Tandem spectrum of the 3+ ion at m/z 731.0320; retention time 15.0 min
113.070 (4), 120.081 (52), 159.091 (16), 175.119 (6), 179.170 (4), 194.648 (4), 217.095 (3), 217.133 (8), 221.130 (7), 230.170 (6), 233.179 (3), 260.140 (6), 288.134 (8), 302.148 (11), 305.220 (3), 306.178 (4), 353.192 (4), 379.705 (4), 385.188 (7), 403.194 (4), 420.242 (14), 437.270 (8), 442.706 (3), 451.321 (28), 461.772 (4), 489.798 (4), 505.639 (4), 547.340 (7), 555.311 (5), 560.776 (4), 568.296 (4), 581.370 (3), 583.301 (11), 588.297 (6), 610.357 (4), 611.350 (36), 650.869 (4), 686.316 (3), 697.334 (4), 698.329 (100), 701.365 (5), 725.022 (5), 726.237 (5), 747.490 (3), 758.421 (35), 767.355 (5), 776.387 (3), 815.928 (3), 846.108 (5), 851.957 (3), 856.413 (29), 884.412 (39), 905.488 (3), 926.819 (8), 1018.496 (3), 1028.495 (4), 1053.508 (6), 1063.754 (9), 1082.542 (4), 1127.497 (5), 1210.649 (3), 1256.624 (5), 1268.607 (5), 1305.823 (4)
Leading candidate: (tmtpro)-DYDWPFGTFFC(cam)K(tmtpro)
P(correct): 0.99
Competing matches: none in contention
Modified residues: a TMTpro tag on the N-terminus, carbamidomethylation on C11 and a TMTpro tag on K12; Calculated mass: 2190.0741 Da; Precursor error: +0.0 ppm; Organism: Homo sapiens; Order not shown by the fragments: P5-T8
Peak annotations:
113.070 4 none
120.081 52 imm. F
159.091 16 imm. W
175.119 6 none
179.170 4 none
194.648 4 none
217.095 3 none
217.133 8 none
221.130 7 none
230.170 6 none
233.179 3 none
260.140 6 none
288.134 8 none
302.148 11 int PFG
305.220 3 none
306.178 4 y2^2+
353.192 4 none
379.705 4 none
385.188 7 none
403.194 4 none
420.242 14 b1
437.270 8 none
442.706 3 none
451.321 28 y1
461.772 4 none
489.798 4 none
505.639 4 none
547.340 7 none
555.311 5 a2
560.776 4 none
568.296 4 none
581.370 3 none
583.301 11 b2
588.297 6 none
610.357 4 none
611.350 36 y2
650.869 4 none
686.316 3 none
697.334 4 int PFGTFF
698.329 100 b3
701.365 5 none
725.022 5 prec-H2O^3+
726.237 5 none
747.490 3 none
758.421 35 y3
767.355 5 none
776.387 3 none
815.928 3 none
846.108 5 none
851.957 3 none
856.413 29 a4
884.412 39 b4
905.488 3 y4
926.819 8 none
1018.496 3 none
1028.495 4 none
1053.508 6 none
1063.754 9 none
1082.542 4 none
1127.497 5 none
1210.649 3 none
1256.624 5 none
1268.607 5 b8-H2O
1305.823 4 none

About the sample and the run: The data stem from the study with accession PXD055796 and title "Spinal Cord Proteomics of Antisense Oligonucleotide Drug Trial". Sample source (organism): Homo sapiens. The sample: run type: fraction series; material: spinal cord tissue; extract: high-pH reversed-phase peptide fraction; fraction: 23. Digestion protease: trypsin. Instrument = Orbitrap Astral; fragmentation = HCD.